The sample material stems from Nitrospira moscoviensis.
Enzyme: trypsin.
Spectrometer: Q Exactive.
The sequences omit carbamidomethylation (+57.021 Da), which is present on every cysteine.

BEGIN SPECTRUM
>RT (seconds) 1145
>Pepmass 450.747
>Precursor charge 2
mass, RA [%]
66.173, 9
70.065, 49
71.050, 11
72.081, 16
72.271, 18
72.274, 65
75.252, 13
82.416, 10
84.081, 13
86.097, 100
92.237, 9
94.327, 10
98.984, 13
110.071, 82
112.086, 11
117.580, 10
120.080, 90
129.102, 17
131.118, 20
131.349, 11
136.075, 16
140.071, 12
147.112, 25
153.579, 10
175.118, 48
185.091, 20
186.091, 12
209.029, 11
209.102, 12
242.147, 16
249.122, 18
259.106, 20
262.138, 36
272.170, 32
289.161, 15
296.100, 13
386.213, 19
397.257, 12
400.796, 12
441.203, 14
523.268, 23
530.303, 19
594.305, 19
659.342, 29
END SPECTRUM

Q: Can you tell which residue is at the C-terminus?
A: The residue is arginine (R).

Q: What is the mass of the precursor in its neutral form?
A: 899.479 Da, found by subtracting 1.00728 from the m/z and multiplying the difference by 2.

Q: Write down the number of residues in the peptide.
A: Peptide length = 9 residues.

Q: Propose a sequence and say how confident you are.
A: {"LQEAGIGGR": "95%"}

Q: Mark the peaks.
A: 86.097 L/I immonium | 175.118 y1 | 659.342 y7 | 530.303 y6 | 242.147 b2 | 289.161 y3 | 112.086 R-NH3 immonium

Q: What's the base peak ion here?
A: That peak, m/z 86.097, is L/I immonium: the immonium ion of leucine or isoleucine.

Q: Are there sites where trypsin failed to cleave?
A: No site was missed.

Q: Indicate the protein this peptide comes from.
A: CRISPR-associated protein, Cas6-related (cas6, A0A0K2GAP6), residues 172 to 180.

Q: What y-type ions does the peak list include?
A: y1, y3, y6 and y7.